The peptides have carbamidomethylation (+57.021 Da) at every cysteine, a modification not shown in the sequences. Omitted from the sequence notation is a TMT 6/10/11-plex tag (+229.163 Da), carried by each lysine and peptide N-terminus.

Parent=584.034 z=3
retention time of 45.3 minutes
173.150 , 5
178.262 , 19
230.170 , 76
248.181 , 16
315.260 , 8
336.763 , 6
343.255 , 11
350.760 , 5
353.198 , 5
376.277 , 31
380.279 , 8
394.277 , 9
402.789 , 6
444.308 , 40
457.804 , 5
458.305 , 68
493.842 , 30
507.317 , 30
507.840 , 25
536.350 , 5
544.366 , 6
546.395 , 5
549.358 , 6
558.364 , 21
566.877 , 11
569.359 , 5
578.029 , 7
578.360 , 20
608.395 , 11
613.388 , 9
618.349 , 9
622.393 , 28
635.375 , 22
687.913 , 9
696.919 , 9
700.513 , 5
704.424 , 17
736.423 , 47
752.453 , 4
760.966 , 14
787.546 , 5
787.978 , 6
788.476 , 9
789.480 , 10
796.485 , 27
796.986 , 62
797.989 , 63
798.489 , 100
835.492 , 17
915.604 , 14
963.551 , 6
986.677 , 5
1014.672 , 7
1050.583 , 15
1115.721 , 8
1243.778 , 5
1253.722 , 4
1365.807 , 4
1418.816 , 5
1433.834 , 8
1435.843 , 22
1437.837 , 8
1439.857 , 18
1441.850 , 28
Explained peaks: y1 = 376.277, y2 = 507.317, y3 = 635.375, y4 = 736.423, y5 = 835.492, y6 = 963.551, y7 = 1050.583, y8^2 = 704.424, b1 = 343.255, b2 = 700.513, b2^2 = 350.760, b3 = 787.546, b3^2 = 394.277, b4 = 915.604, b4^2 = 458.305, b5 = 1014.672, b5^2 = 507.840, b6 = 1115.721, b6^2 = 558.364, b7 = 1243.778, b7^2 = 622.393, b8^2 = 687.913, y3-NH3 = 618.349, b6-H2O^2 = 549.358, b7-H2O^2 = 613.388, a1 = 315.260, a5 = 986.677, precursor-H2O^3 = 578.029, precursor-NH3^3 = 578.360, whole tag = 230.170
Candidate sequences:
  LKSQVTQMK (almost certain)
Modified residues: only the fixed ones
Calculated monoisotopic mass: 1749.0791 Da
Bonds covered: 8 of 8
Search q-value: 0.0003
Precursor neutral mass: 1749.080 Da
Residues the ladder does not order: none

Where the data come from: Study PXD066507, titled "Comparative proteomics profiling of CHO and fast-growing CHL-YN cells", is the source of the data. This sample is of Cricetulus griseus origin. Conditions of this sample: tmt channels: CHO-K1-IgG cells, CHL-YN-IgG cells, lung tissue (triplicates); fraction: 23. Digested with trypsin. Acquired on Orbitrap Fusion Lumos with HCD.